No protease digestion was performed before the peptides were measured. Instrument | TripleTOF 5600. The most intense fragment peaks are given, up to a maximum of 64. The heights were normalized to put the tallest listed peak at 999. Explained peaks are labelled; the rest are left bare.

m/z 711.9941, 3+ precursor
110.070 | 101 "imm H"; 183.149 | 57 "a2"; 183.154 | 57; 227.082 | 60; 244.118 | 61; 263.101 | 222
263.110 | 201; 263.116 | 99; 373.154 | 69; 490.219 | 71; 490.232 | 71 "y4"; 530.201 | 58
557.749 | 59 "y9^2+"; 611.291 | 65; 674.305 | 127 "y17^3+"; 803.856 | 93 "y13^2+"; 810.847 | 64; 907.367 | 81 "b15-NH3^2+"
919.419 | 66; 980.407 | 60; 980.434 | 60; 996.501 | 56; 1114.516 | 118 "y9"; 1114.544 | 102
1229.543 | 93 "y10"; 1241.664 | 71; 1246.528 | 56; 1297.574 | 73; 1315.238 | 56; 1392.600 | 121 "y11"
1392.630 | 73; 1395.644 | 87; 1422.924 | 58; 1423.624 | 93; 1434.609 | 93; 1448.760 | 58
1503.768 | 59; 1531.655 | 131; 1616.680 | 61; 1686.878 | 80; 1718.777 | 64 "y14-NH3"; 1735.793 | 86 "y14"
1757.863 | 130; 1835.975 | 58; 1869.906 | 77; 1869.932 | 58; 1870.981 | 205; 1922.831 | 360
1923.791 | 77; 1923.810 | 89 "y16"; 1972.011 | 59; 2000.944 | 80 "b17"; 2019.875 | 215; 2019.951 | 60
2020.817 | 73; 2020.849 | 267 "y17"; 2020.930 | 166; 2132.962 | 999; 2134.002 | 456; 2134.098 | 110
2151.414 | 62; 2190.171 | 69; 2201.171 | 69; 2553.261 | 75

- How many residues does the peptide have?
  Residues: 18.

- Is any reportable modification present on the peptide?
  Nope.

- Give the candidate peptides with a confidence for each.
  LPSTEDVYDCRVEHWGLD
ID confidence: 99%